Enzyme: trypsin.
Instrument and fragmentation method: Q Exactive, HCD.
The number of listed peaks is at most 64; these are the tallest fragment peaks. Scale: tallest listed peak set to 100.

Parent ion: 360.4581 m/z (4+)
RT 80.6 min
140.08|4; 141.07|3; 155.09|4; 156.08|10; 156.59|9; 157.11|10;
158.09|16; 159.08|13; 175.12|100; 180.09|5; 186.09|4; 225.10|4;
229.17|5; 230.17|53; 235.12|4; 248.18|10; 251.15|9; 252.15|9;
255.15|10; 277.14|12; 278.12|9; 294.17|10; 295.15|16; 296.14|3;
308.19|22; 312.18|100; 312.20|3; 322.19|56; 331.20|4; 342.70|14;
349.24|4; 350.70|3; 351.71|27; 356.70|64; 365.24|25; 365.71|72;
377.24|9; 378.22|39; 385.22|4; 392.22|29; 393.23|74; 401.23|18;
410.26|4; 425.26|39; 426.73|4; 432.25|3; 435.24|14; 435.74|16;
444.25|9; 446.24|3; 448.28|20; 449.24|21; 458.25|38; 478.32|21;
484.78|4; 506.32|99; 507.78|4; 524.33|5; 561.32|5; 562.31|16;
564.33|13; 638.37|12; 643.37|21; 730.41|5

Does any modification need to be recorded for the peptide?
Yes, this peptide carries a TMT 6/10/11-plex tag on the N-terminus.

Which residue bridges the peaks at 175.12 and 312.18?
Gap 137.06: histidine (H), residue mass 137.06.

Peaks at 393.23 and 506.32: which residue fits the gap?
A gap of 113.09 fits leucine or isoleucine (L/I), residue mass 113.08.

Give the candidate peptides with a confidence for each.
1. [TMT6plex]-YIHSANVLHR: high, 99%

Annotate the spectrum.
- int(SA-H2O), 141.07
- y2²⁺, 156.59
- y1-H2O, 157.11
- y1-NH3, 158.09
- int(SA), 159.08
- y1, 175.12
- int(AN), 186.09
- int(HS), 225.10
- tag ion, 230.17
- int(IH), 251.15
- int(HSA-H2O), 278.12
- y2-H2O, 294.17
- y2-NH3, 295.15
- int(HSA), 296.14
- y2, 312.18
- b3²⁺, 322.19
- b4-H2O²⁺, 356.70
- a1, 365.24
- b4²⁺, 365.71
- b5-H2O²⁺, 392.22
- b1, 393.23
- b5²⁺, 401.23
- y3, 425.26
- b6-H2O²⁺, 449.24
- b6²⁺, 458.25
- a2, 478.32
- b2, 506.32
- b7²⁺, 507.78
- y4, 524.33
- b8²⁺, 564.33
- y5, 638.37
- b3, 643.37
- b4, 730.41

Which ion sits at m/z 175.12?
The peak at m/z 175.12 belongs to y1, i.e. the last residue (R), charge 1+.

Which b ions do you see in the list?
b1, b2, b3, b4, b5, b6, b7 and b8.